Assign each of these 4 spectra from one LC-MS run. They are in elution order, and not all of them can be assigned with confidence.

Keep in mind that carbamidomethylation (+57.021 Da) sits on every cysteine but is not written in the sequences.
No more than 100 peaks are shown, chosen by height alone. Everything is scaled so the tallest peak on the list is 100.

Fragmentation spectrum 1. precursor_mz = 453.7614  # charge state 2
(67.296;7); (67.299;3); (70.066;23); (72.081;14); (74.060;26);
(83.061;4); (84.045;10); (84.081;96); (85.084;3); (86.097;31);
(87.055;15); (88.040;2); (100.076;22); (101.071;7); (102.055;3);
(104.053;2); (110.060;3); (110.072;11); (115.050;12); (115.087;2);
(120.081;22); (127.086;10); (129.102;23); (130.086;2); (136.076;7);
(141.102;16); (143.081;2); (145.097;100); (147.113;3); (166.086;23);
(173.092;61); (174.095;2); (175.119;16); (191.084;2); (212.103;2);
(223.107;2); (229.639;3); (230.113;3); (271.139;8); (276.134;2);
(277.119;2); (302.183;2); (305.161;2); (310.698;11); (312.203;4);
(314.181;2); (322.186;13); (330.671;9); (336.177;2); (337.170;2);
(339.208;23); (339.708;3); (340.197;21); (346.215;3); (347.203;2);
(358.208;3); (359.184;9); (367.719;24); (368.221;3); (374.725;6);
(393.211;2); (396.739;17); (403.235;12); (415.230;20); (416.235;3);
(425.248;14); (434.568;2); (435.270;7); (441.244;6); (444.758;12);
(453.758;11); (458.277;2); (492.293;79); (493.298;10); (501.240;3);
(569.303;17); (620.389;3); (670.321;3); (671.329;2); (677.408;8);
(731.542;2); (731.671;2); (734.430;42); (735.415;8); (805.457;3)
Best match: TAK(+114.04)GLFR
Posterior probability: 99%
Also possible: n/a
Formula: C40H67N13O11; Calculated mass: 905.5083 Da; Observed mass: 905.508 Da
Fragment assignments: a2 145.097, y4 492.293, b2 173.092, y5 734.430, imm(L/I) 86.097, a1 74.060, y5^2+ 367.719, imm(F) 120.081, b3 415.230, y1 175.119, y2 322.186, y6^2+ 403.235, parent-H2O^2+ 444.758, parent^2+ 453.758, y4 isotope 493.298, y3 435.270, b3 isotope 416.235, y5^2+ isotope 368.221, y2-NH3 305.161, internal AK(+114.04) 314.181, b2 isotope 174.095

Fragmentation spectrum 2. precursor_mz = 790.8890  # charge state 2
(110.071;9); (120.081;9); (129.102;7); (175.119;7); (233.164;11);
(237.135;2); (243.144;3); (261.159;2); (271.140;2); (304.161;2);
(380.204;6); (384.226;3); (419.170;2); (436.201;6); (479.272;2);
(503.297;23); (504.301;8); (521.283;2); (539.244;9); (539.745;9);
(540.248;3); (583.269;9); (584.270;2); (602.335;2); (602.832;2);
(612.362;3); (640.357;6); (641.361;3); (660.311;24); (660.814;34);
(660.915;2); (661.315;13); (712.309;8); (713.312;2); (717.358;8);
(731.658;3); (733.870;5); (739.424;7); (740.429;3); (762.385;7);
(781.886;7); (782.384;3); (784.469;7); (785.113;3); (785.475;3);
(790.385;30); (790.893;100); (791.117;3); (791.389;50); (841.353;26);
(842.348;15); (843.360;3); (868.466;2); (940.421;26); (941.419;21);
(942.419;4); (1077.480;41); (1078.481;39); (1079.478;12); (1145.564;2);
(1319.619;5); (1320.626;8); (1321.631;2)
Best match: FLK(+114.04)HVEEFCTR via the M+1 peak
Posterior probability: 99%
Also possible: n/a
Formula: C70H106N20O20S; Calculated mass: 1578.7613 Da; Observed mass: 1579.763 Da (M+1 peak)
Fragment assignments: parent^2+ isotope 790.893, parent^2+ 2nd isotope 791.389, y8 1077.480, y8 isotope 1078.481, y9^2+ isotope 660.814, parent^2+ 790.385, y6 841.353, y7 940.421, y9^2+ 660.311, b3 503.297, y7 isotope 941.419, y9^2+ 2nd isotope 661.315, y8 2nd isotope 1079.478, a2 233.164, y8^2+ isotope 539.745, y4 583.269, imm(F) 120.081, y8^2+ 539.244, imm(H) 110.071, b3 isotope 504.301, y9 isotope 1320.626, y5 712.309, b5 739.424, y1 175.119, internal K(+114.04)H 380.204, b4 640.357, y3 436.201, y9 1319.619, y7 2nd isotope 942.419, b5 isotope 740.429, a4 612.362, b4 isotope 641.361, y8^2+ 2nd isotope 540.248, b2 261.159, b6 868.466, y3-NH3 419.170, y9 2nd isotope 1321.631, y5 isotope 713.312, internal K(+114.04)HV 479.272, internal HV 237.135, y4 isotope 584.270

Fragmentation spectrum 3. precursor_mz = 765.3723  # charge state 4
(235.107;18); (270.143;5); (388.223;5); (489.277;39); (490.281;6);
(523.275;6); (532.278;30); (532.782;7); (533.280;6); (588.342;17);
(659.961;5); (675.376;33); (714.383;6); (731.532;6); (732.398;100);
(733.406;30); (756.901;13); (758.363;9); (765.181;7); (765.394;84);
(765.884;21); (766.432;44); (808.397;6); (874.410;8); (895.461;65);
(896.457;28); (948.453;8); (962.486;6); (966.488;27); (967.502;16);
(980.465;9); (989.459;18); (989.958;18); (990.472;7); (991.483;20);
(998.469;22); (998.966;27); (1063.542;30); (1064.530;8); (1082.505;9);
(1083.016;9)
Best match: FSIN(+0.98)GHFYNHK(+114.04)TSVFTPAYGSVTNVR
Posterior probability: 75%
Also possible: FSINGHFYN(+0.98)HK(+114.04)TSVFTPAYGSVTNVR, probability 15%
Observed mass: 3057.460 Da
Fragment assignments (first sequence): y7 732.398, y8 895.461, y4 489.277, y6 675.376, y7 isotope 733.406, y10 1063.542, y10^2+ 532.278, y8 isotope 896.457, y9 966.488, b16^2+ isotope 998.966, b16^2+ 998.469, b16-H2O^2+ isotope 989.958, b16-H2O^2+ 989.459, b2 235.107, y5 588.342, b18^2+ isotope 1083.016, b18^2+ 1082.505, b14^2+ 874.410, y10^2+ isotope 532.782, y10^2+ 2nd isotope 533.280, y7-H2O 714.383, y4 isotope 490.281, y10-H2O^2+ 523.275, y3 388.223, internal TPA 270.143

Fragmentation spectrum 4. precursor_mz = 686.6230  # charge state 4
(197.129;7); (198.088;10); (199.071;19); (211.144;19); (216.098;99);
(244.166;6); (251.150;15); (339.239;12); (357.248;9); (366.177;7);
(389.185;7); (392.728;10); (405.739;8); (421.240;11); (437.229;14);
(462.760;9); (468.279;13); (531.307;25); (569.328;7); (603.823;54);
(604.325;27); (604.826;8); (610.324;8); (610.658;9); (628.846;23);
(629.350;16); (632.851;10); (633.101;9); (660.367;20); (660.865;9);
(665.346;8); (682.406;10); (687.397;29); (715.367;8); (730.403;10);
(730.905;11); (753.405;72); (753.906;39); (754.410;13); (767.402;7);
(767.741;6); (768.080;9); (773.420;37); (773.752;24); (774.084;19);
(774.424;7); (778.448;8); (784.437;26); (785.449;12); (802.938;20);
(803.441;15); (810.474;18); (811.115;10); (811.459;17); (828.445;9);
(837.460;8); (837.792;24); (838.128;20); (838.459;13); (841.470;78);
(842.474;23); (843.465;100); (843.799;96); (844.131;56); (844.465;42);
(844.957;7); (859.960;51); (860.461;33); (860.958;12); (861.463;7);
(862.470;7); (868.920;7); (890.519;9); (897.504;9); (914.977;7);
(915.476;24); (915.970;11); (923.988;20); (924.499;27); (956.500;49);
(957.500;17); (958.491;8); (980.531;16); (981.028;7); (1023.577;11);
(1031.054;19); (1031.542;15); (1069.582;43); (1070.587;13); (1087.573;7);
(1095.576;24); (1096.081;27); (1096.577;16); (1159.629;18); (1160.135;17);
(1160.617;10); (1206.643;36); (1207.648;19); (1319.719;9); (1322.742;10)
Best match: TNPLKETLQNVWIHLDGPGVMRPK
Posterior probability: 99%
Also possible: n/a
Formula: C123H199N35O34S; Calculated mass: 2742.4639 Da; Observed mass: 2742.463 Da
Fragment assignments: y22^3+ 843.465, b2 216.098, y22^3+ isotope 843.799, y8 841.470, y13^2+ 753.405, y22^3+ 2nd isotope 844.131, y11^2+ 603.823, y15^2+ 859.960, y9 956.500, y10 1069.582, y22^3+ 3rd isotope 844.465, y13^2+ isotope 753.906, y20^3+ 773.420, y11 1206.643, y15^2+ isotope 860.461, y11^2+ isotope 604.325, y19^2+ isotope 1096.081, y4 531.307, y19^2+ 1095.576, y16-NH3^2+ 915.476, y20^3+ isotope 773.752, y8 isotope 842.474, y16^2+ 923.988, y14^2+ 802.938, y12^2+ 660.367, y11 isotope 1207.648, internal PL 211.144, y18^2+ 1031.054, b2-NH3 199.071, y20^3+ 2nd isotope 774.084, y20^2+ 1159.629, y20^2+ isotope 1160.135, y9 isotope 957.500, y19^2+ 2nd isotope 1096.577, internal IH 251.150, y14^2+ isotope 803.441, internal WIH 437.229, y13^2+ 2nd isotope 754.410, y10 isotope 1070.587, internal PLKE 468.279, y15^2+ 2nd isotope 860.958, internal PLK 339.239, y16-NH3^2+ isotope 915.970, y8^2+ 421.240, y21^3+ 811.115, y22^4+ 632.851, y7^2+ 392.728, b2-H2O 198.088, y12 1319.719, y22^4+ isotope 633.101, b8 897.504, y12^2+ isotope 660.865, y11^2+ 2nd isotope 604.826, internal PLKET 569.328, y16-H2O^2+ 914.977, internal HLD 366.177, y15^2+ 3rd isotope 861.463, y20^3+ 3rd isotope 774.424, y2 244.166

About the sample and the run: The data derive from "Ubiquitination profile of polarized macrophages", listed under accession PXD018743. Sample: Mus musculus. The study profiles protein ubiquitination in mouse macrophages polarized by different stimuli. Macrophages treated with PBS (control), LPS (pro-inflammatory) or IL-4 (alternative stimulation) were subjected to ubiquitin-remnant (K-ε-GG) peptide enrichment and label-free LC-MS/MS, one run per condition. Urea lysis, DTT reduction, iodoacetamide alkylation, trypsin digestion, C18 desalting, K-ε-GG antibody enrichment (PTMScan); nanoLC on 30 cm C18 column, Q Exactive Plus data-dependent top 10, positive mode. Proteolysis was carried out with trypsin. How were the ions fragmented? By HCD.